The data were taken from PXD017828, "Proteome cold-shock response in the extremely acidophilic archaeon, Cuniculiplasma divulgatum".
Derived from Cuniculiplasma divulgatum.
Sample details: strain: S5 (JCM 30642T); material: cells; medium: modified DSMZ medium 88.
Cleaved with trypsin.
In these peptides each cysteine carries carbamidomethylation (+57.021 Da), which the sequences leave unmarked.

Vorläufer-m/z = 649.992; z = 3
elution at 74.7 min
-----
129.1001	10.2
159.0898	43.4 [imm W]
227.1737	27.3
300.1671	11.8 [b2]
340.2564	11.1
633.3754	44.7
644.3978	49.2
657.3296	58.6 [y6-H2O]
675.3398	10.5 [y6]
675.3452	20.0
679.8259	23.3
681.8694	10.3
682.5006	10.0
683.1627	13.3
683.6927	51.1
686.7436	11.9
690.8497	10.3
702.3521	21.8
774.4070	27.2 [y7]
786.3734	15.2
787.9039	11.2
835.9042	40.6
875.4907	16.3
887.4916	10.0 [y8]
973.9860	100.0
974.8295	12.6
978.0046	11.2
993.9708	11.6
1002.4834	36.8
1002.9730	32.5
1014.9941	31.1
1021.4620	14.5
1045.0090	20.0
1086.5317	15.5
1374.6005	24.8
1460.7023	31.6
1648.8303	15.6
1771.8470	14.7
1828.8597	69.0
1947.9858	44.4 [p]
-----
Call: IWVDMDSLTLVQEAATR, 90%
Modified residues: none | Elemental formula: C85H138N22O28S | Calculated mass: 1946.9772 Da | Backbone bonds with an ion: 4 of 16 | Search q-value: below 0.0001 | Protein: Large ribosomal subunit protein eL19 (rpl19e, A0A1N5VYT9) | Location: 21-37 | Species: Cuniculiplasma divulgatum | Neutral mass: 1946.954 Da